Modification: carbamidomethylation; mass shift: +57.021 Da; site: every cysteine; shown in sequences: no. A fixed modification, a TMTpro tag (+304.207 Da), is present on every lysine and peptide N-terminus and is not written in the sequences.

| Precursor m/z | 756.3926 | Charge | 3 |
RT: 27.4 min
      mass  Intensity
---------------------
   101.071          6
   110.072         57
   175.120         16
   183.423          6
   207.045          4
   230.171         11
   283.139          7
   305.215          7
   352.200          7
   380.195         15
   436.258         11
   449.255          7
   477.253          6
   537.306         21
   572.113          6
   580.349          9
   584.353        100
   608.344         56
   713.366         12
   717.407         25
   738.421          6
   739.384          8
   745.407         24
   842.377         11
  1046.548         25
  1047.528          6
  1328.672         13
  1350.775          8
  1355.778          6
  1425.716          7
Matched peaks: {"584.353": "y5", "110.072": "imm. H", "608.344": "b3", "717.407": "a4", "1046.548": "y9", "745.407": "b4", "537.306": "b2", "175.120": "y1", "380.195": "internal PPGQ", "1328.672": "y12", "713.366": "y13++", "436.258": "b1", "580.349": "a3", "1425.716": "y13", "305.215": "tag ion", "283.139": "internal PGQ", "101.071": "imm. Q"}
Peptide: MTAHPPPGQPYSDPALQR (highly likely, 90%)
Calculated mass: 2266.1489 Da
Error: +3.1 ppm
Matched intensity: 82%
Bond coverage: 9 of 17
Protein: Melanoma inhibitory activity protein 2 (Mia2, Q91ZV0)
Protein's organism: Mus musculus
Measured neutral mass: 2266.156 Da
Order not fixed by the main ion series: P7-Q9, P10-D13, P14-Q17

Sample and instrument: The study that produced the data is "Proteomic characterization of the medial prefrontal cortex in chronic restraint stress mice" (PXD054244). This sample is of Mus musculus origin. The sample: material: medial prefrontal cortex. The protein sample was treated with trypsin for digestion. MS/MS acquired on Orbitrap Fusion Lumos.